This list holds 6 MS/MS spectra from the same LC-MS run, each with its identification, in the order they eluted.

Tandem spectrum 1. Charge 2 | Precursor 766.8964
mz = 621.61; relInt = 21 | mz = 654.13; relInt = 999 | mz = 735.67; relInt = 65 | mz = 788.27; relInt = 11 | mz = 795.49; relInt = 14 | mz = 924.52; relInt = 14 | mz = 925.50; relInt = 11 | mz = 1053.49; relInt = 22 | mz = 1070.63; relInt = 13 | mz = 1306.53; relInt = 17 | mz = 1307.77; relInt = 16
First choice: LLPGVEEGEYEVAK
Probability: 90%
Lower-ranked matches: none in contention
Explained intensity: 86%
Neutral mass: 1531.778 Da
Order not fixed by the main ion series: P3-V5, E6-G8, E9-K14
Matched peaks: 654.13 -> y12 2+, 795.49 -> b8, 1053.49 -> y9

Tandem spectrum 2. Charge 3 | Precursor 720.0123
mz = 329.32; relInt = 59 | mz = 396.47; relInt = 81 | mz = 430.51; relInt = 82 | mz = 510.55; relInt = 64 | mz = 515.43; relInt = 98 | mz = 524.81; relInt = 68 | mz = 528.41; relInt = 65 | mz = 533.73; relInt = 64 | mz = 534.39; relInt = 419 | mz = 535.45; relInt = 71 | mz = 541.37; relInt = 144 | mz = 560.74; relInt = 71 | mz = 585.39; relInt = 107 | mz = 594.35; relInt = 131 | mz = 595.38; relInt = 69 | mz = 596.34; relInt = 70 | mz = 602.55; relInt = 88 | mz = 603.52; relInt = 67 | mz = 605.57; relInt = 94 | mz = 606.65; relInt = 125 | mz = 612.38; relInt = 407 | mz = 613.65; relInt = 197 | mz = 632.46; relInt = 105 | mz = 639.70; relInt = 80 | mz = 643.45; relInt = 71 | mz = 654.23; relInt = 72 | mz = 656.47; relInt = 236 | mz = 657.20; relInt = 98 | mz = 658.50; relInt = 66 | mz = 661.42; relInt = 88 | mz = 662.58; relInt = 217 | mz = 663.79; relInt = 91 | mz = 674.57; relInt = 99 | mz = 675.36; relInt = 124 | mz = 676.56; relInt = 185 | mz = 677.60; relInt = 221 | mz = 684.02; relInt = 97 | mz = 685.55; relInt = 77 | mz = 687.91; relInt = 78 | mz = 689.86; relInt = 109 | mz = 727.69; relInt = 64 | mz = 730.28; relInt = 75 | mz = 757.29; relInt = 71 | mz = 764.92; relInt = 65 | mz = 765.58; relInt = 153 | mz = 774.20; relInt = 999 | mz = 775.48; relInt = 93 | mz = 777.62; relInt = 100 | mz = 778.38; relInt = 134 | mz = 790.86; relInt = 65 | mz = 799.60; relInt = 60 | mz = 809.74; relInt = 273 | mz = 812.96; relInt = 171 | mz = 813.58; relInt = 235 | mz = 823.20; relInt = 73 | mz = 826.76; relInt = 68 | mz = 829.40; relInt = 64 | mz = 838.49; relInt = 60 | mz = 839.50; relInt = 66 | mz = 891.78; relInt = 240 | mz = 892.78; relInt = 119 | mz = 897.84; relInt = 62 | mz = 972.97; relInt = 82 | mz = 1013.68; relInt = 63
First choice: LVGGDVAPEDWQGGDGAPVYR
Probability: 99%
Lower-ranked matches: none in contention
Explained intensity: 41%
Neutral mass: 2157.015 Da
Order not fixed by the main ion series: L1-V6, P8-E9, D10-W11, G13-D15, P18-R21
Matched peaks: 510.55 -> y10 2+, 534.39 -> y4, 535.45 -> y4 iso1, 541.37 -> b6, 605.57 -> y5, 612.38 -> b7, 662.58 -> y6, 774.20 -> y14 2+, 777.62 -> y7 or b16 2+, 809.74 -> y15 2+, 812.96 -> b17 2+, 838.49 -> b9, 891.78 -> y9, 892.78 -> y9 iso1

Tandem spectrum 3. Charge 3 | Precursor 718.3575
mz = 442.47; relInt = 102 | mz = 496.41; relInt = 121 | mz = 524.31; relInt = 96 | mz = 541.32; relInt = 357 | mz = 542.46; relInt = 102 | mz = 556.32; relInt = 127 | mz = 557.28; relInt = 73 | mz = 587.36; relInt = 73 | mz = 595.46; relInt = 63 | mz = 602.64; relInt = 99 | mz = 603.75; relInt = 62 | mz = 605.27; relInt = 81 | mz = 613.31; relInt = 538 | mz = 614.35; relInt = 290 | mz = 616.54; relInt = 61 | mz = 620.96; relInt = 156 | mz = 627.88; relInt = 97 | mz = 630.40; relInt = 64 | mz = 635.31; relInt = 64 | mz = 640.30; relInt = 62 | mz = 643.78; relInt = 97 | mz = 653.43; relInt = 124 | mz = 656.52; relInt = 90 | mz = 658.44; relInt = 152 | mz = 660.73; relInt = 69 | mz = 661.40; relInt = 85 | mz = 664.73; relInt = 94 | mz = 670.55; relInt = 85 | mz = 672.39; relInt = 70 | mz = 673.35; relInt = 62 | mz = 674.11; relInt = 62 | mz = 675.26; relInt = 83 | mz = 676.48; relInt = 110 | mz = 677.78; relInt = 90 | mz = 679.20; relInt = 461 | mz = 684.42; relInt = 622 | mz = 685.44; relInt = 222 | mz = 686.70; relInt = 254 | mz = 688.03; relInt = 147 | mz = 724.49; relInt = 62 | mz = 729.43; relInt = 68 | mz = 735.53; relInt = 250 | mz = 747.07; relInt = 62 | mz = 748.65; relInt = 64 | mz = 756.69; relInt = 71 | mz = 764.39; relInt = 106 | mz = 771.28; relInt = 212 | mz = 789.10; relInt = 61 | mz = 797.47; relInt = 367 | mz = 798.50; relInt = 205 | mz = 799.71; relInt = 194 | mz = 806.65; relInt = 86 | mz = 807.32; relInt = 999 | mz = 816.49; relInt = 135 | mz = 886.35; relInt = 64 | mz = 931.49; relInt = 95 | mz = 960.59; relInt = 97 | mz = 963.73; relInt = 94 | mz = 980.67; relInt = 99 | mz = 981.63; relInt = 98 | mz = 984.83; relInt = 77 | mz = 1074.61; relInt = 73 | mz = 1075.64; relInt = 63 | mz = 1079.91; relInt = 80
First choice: VIDNVPADGVVNYLAGDM(ox)FK
Probability: 90%
Lower-ranked matches: none in contention
Explained intensity: 56%
Neutral mass: 2152.051 Da
Order not fixed by the main ion series: V1-V5, P6-V10, D17-K20
Matched peaks: 524.31 -> b5-NH3, 541.32 -> b5, 542.46 -> b5 iso1, 556.32 -> y4, 587.36 -> y10 2+, 613.31 -> y5, 614.35 -> y5 iso1, 679.20 -> b13 2+, 684.42 -> y6, 685.44 -> y6 iso1, 735.53 -> b14 2+, 771.28 -> b15 2+, 797.47 -> y7, 798.50 -> y7 iso1, 807.32 -> y15 2+, 960.59 -> y8, 980.67 -> b10, 1074.61 -> y9, 1075.64 -> y9 iso1

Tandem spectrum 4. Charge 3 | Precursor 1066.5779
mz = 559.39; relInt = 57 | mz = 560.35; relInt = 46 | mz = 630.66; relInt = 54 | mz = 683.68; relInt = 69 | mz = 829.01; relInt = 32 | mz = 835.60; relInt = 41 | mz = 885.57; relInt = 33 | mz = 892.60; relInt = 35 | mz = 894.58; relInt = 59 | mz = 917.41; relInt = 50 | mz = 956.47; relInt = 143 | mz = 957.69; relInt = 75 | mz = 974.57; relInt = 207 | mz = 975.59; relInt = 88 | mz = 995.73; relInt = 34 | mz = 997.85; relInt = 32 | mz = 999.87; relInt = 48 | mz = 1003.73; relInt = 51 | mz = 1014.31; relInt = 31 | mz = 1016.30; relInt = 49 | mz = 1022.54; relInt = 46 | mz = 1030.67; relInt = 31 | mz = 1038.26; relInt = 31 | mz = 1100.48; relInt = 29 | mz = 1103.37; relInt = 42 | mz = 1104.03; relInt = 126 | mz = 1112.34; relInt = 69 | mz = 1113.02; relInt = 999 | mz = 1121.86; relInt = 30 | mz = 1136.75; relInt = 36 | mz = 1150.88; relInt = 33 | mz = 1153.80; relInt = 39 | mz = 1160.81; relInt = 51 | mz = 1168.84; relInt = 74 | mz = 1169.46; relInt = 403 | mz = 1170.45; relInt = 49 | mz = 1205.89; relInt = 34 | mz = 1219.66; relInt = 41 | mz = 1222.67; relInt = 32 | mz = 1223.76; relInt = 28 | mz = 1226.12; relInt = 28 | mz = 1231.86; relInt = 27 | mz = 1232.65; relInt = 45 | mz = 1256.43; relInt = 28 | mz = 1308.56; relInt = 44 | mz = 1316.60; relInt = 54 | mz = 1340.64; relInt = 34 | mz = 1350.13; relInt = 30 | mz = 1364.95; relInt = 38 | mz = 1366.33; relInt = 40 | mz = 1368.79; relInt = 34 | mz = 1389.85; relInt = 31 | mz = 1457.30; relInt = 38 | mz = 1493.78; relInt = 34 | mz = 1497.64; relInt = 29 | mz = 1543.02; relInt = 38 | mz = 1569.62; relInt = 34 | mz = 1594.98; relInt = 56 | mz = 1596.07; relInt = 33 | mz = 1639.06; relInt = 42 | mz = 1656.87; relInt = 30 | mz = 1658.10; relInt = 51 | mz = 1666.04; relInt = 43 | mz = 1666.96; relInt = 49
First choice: YTPVDATLIPTGQLAPVAGTPYDLLAPTSVR
Probability: 90%
Lower-ranked matches: none in contention
Explained intensity: 49%
Neutral mass: 3196.712 Da
Order not fixed by the main ion series: Y1-L8, P10-A15, P16-A18, G19-T20, P21-A26, P27-R31
Matched peaks: 559.39 -> y5, 829.01 -> y16 2+, 956.47 -> b9-H2O, 974.57 -> b9, 975.59 -> b9 iso1, 1104.03 -> y22-H2O 2+ or y22-NH3 2+, 1113.02 -> y22 2+, 1169.46 -> y23 2+, 1231.86 -> y11, 1389.85 -> y13, 1656.87 -> y16

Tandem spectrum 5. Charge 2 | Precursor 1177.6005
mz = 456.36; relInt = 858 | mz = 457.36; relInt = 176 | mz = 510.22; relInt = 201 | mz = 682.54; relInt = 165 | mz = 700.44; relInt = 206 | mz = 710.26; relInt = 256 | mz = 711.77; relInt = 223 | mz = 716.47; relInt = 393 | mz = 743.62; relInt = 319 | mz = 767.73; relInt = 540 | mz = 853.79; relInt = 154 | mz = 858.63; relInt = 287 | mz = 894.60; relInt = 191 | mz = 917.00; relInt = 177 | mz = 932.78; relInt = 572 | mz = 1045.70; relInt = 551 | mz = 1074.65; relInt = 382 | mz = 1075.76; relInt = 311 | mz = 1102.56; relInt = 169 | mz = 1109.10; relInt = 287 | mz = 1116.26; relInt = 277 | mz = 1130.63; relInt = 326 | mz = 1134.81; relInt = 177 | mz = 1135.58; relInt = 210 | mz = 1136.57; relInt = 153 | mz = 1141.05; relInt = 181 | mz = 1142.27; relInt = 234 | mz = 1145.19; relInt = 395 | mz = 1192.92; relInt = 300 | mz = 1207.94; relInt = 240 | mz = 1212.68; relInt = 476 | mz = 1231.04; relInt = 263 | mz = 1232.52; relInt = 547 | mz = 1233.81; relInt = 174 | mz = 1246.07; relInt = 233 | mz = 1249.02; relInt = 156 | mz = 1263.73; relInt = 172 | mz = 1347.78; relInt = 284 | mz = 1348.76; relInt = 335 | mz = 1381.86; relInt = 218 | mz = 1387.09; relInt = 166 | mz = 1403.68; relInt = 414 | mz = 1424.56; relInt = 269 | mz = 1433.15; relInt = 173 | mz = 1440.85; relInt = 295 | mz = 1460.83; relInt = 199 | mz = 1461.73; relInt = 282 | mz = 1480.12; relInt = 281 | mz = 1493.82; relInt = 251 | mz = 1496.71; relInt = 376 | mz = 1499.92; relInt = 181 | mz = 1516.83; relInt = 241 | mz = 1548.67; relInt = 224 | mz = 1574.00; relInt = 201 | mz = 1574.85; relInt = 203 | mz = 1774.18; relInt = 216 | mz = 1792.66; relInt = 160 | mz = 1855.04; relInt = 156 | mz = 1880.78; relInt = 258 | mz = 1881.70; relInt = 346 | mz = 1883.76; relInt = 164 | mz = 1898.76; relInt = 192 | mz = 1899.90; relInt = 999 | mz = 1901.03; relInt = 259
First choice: ALAEPVEALLDSASEDTWPAIR
Probability: 99%
Lower-ranked matches: none in contention
Explained intensity: 30%
Neutral mass: 2353.186 Da
Order not fixed by the main ion series: L2-V6, S12-A13, S14-E15, T17-W18, P19-R22
Matched peaks: 456.36 -> y4, 457.36 -> y4 iso1, 682.54 -> a7, 710.26 -> b7, 743.62 -> y6, 858.63 -> y7, 894.60 -> b9, 1074.65 -> y9, 1075.76 -> y9 iso1, 1142.27 -> y21 2+, 1232.52 -> y11, 1347.78 -> y12, 1460.83 -> y13, 1496.71 -> b15, 1574.00 -> y14, 1574.85 -> y14 iso1, 1774.18 -> y16, 1855.04 -> y17-H2O, 1898.76 -> b18

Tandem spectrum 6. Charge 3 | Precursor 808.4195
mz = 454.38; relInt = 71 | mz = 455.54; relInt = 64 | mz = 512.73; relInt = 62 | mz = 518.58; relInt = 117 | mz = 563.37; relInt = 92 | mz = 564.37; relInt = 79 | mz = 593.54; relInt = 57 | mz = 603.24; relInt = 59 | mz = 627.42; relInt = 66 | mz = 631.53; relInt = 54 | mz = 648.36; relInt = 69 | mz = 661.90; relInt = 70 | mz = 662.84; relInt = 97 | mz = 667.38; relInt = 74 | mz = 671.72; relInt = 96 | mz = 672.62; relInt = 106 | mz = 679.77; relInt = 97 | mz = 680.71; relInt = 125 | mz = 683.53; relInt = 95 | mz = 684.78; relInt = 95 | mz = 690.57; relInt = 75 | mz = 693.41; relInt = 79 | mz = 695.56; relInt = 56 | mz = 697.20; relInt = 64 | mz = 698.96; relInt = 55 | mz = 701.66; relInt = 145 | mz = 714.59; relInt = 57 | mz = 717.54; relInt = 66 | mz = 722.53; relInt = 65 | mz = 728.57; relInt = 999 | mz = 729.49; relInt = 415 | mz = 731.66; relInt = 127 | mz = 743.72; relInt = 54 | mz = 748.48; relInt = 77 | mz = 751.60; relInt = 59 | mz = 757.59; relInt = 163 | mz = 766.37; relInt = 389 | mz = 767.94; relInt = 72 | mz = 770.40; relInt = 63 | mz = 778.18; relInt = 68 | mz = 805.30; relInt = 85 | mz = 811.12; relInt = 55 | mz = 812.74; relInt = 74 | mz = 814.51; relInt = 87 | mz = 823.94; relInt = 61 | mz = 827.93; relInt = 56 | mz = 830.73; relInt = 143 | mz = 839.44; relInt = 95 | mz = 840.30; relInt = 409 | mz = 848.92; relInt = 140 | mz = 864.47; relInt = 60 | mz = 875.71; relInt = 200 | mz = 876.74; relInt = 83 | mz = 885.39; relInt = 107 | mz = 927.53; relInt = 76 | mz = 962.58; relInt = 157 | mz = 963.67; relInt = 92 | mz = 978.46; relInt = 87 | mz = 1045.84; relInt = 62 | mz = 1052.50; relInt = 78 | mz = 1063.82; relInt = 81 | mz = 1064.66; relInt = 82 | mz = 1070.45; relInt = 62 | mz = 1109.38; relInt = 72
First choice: DGISGGTIIDSGSSITSFPLPVFR
Probability: 90%
Lower-ranked matches: none in contention
Explained intensity: 42%
Neutral mass: 2422.237 Da
Order not fixed by the main ion series: D1-I8, D10-I15, P21-R24
Matched peaks: 518.58 -> y4, 631.53 -> y5, 683.53 -> b8-H2O, 701.66 -> b8, 728.57 -> y6, 729.49 -> y6 iso1, 731.66 -> b16 2+, 766.37 -> b17-H2O 2+, 814.51 -> b9, 875.71 -> y7, 876.74 -> y7 iso1, 962.58 -> y8, 963.67 -> y8 iso1, 1063.82 -> y9

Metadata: Organisms in this study: Triticum aestivum and [Pennisetum] glaucum subsp. monodii. SDS/phenol protein extraction, SDS-PAGE pre-fractionation, in-gel trypsin digestion; 1 µg peptides on EASY-Spray C18 50 cm column, 90 min gradient, nESI-MS/MS on LTQ Orbitrap Elite, top-20 CID data-dependent acquisition; NSAF label-free quantification. The proteins had been digested by trypsin. Acquired on LTQ Orbitrap Elite with CID. Fragment masses are of low resolution, good to about 0.5 m/z.